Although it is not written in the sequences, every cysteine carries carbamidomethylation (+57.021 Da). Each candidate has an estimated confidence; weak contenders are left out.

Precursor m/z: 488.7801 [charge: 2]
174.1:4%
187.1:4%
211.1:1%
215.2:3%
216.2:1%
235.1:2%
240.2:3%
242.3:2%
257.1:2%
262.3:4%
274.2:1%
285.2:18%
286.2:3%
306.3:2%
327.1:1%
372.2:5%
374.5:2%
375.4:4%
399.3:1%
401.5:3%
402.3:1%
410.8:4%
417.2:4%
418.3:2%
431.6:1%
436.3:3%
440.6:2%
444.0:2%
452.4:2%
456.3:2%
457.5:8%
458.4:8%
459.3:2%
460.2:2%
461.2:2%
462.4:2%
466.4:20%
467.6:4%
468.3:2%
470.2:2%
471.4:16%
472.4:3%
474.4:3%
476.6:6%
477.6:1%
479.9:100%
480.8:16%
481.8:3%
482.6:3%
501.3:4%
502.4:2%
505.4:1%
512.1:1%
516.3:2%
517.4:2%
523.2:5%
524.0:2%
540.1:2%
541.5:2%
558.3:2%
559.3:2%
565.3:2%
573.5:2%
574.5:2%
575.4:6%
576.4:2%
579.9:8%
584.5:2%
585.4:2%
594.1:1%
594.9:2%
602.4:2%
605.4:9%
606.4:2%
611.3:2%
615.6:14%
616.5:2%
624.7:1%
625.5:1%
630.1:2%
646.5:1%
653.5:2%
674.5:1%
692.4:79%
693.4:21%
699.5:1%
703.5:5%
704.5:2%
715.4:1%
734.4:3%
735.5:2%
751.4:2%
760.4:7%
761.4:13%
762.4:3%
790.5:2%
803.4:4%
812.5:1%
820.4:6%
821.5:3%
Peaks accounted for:
375.4	y3
605.4	y5
692.4	y6
820.4	y7
285.2	b2
372.2	b3
501.3	b4
803.4	y7-NH3
479.9	precursor-H2O++
502.4	b4 M+1
606.4	y5 M+1
693.4	y6 M+1
821.5	y7 M+1
Likeliest peptide: RKSETSLR
P(correct): 0.99
Other contenders: n/a
Error: -0.5 ppm; Bond coverage: 5 of 7; Source protein: CABIT domain-containing protein (A0A8W8LJV9); Residues: 691-698; Protein's organism: Magallana gigas; Neutral mass: 975.546 Da

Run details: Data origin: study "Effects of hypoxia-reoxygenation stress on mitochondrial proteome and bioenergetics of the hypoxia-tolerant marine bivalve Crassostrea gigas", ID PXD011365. The sample is from Magallana gigas. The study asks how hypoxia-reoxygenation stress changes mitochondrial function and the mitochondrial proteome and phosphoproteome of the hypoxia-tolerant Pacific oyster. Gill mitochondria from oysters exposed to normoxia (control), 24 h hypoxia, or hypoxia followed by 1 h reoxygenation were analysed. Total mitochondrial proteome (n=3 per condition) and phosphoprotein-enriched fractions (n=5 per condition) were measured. Sample conditions: material: gill mitochondria; extract: phosphoprotein-enriched mitochondrial proteins. Proteins were digested with trypsin. MS2 resolution: low (0.5 m/z tolerance).